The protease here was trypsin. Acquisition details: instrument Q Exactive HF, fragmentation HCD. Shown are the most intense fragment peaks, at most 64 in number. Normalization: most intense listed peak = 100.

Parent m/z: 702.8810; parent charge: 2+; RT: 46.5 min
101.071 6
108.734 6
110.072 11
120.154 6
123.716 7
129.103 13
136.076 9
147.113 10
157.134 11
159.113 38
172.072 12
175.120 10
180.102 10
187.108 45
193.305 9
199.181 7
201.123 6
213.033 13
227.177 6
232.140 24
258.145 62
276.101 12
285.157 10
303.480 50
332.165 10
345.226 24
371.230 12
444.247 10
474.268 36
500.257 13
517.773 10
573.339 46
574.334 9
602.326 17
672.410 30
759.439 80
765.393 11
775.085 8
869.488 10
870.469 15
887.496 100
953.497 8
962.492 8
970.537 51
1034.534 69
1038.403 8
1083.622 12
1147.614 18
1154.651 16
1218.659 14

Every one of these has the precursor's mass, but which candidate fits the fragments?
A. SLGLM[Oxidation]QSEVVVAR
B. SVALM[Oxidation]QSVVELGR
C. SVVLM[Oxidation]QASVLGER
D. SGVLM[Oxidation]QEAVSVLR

B (SVALM[Oxidation]QSVVELGR). Series b and y, matched ions: 12 for A, 16 for B, 5 for C and 1 for D.

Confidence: 0.99
Peak identities:
m/z 175.120: y1
m/z 232.140: y2
m/z 345.226: y3
m/z 474.268: y4
m/z 573.339: y5
m/z 672.410: y6
m/z 759.439: y7
m/z 887.496: y8
m/z 444.247: y8^2+
m/z 1034.534: y9
m/z 517.773: y9^2+
m/z 1147.614: y10
m/z 1218.659: y11
m/z 187.108: b2
m/z 258.145: b3
m/z 371.230: b4
m/z 869.488: y8-H2O
m/z 870.469: y8-NH3
m/z 970.537: y9-CH4SO
m/z 1083.622: y10-CH4SO
m/z 1154.651: y11-CH4SO
m/z 500.257: b5-H2O
m/z 159.113: a2
m/z 276.101: internal M[Oxidation]Q
m/z 332.165: internal ALM[Oxidation]
m/z 101.071: imm. Q